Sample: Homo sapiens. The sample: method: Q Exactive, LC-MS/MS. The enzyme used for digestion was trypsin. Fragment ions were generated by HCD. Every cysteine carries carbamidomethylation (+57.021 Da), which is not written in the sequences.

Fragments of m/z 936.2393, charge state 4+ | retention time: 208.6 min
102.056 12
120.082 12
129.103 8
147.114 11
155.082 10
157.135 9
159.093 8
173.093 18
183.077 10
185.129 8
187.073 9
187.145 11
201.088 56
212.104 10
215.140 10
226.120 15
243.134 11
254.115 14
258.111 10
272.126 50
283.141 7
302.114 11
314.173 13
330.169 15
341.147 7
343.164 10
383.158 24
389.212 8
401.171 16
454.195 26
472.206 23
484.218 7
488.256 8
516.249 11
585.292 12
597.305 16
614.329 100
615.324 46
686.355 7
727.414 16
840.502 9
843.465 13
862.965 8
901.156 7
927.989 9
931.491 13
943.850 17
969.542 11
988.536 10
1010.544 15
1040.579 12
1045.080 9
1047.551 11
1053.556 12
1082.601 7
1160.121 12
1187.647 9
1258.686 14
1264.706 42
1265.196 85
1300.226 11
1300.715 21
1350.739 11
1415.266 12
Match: EAAEAIEAEGATAPLTELLHSRNEGVATYAAAVLFR, strong, 90%
PTMs: none
Elemental formula: C164H261N45O55
Precursor mass error: +7.2 ppm
Intensity explained: 39%
Cleavages seen: 11 of 35
Source protein: Catenin beta-1 (CTNNB1, P35222)
Protein positions: 626-661
Species: Homo sapiens
Precursor neutral mass: 3740.928 Da
Order not shown by the fragments: E1-A2, E7-A11, P14-L19, S21-V26, A27-R36
Labelled peaks: 102.056 = a1, 120.082 = F immonium, 173.093 = a2, 183.077 = b2-H2O, 201.088 = b2, 254.115 = b3-H2O, 258.111 = int(AEG), 272.126 = b3, 314.173 = int(EAI), 343.164 = int(AAEA), 383.158 = b4-H2O, 401.171 = b4, 454.195 = b5-H2O, 472.206 = b5, 585.292 = b6, 843.465 = y23 3+, 862.965 = y16 2+, 931.491 = y17 2+, 1082.601 = y10, 1264.706 = y23 2+, 1300.226 = y24 2+, 1350.739 = y25 2+